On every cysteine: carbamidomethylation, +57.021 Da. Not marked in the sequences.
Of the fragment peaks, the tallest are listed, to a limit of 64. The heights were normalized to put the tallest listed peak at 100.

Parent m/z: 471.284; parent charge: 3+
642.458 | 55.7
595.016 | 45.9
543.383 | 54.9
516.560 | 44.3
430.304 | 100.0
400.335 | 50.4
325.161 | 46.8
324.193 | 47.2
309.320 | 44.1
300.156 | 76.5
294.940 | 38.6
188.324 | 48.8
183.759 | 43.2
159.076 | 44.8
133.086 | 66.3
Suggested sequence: DALVEIEVIALVK
Confidence: 0.90
Modified residues: none | Elemental formula: C65H114N14O20 | Calculated monoisotopic mass: 1410.8334 Da | Species: Bacillus subtilis | Precursor neutral mass: 1410.830 Da
Annotation: a(2)+ 159.076, b(3)+ 300.156, y(4)+ 430.304, y(5)+ 543.383, y(6)+ 642.458

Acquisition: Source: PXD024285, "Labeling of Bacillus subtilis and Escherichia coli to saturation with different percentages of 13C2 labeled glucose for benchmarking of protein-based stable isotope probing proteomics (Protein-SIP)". The study covers Escherichia coli and Bacillus subtilis subsp. subtilis 6051-HGW. The sample: strain: ATCC 6051; material: cells; medium: Bacillus minimal medium with glucose; treatment: glucose-2-13C labeling; dose: 0% 13C2 glucose (natural abundance). Cleaved with trypsin. The fragmentation method was HCD, and the measurements were made on Q Exactive Plus.